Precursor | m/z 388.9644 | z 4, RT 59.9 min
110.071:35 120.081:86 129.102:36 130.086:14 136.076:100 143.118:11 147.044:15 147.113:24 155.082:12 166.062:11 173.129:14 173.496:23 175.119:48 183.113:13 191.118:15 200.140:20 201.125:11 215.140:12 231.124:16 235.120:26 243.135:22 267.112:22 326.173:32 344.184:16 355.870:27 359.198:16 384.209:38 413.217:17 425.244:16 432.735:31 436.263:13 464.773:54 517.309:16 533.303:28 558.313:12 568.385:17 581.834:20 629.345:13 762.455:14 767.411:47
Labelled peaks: 147.113: y1; 413.217: y3; 767.411: y6; 384.209: y6++; 432.735: y7++; 243.135: b2; 344.184: b3; 129.102: y1-H2O; 130.086: y1-NH3; 326.173: b3-H2O; 425.244: b4-H2O; 215.140: a2; 110.071: Imm-H; 120.081: Imm-F
Putative IDs:
#1 LETVFVPPEKHEK - confident, 99%
Elemental formula: C72H113N17O21
Calculated mass: 1551.8297 Da
Explained intensity: 42%
From protein: Uveal autoantigen with coiled-coil domains and ankyrin repeats (UACA, Q9BZF9)
Residues: 799-811
Taxon: Homo sapiens
Precursor neutral mass: 1551.828 Da
Order taken from the database: L1-E2, V4-V6, P8-K10, H11-E12

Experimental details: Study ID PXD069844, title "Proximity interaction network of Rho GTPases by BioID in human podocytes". The analysed material came from Homo sapiens. Recorded for this sample: material: immortalized podocytes, streptavidin pulldown; treatment: BioID bait Rac1; genotype: wild type. The protease here was trypsin. Spectrometer: Orbitrap Fusion.